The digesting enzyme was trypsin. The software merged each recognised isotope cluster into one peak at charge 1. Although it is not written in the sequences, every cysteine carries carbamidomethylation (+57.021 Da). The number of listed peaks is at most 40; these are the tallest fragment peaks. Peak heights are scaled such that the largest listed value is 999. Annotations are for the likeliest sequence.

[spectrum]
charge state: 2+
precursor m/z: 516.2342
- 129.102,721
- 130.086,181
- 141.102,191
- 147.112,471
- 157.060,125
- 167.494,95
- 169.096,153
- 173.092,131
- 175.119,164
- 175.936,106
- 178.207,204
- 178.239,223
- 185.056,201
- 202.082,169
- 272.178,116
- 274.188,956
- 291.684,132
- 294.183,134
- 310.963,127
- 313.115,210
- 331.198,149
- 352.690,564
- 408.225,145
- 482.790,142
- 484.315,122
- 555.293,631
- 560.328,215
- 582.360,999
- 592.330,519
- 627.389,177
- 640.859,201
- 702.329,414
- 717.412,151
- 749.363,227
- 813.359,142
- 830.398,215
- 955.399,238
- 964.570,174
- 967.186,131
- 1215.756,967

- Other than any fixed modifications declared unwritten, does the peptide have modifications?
  Yes. On the peptide: oxidation on M4.

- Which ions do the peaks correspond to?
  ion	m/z
y1 +K	147.11
y2 +F	294.18
y4 +GG	408.23
y5 +F	555.29
y6 +M(ox)	702.33
b2 +SN	202.08
y1-H2O	129.10
y1-NH3	130.09
y7-NH3	813.36
b2-NH3	185.06
b3-NH3	313.12

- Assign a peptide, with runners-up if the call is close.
  - SNQM(ox)FGGFK (almost certain, 99%)

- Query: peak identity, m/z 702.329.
  The peak at m/z 702.329 is the ion y6, which here means the last 6 residues (MFGGFK), charge 1+.

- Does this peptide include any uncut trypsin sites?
  There are none.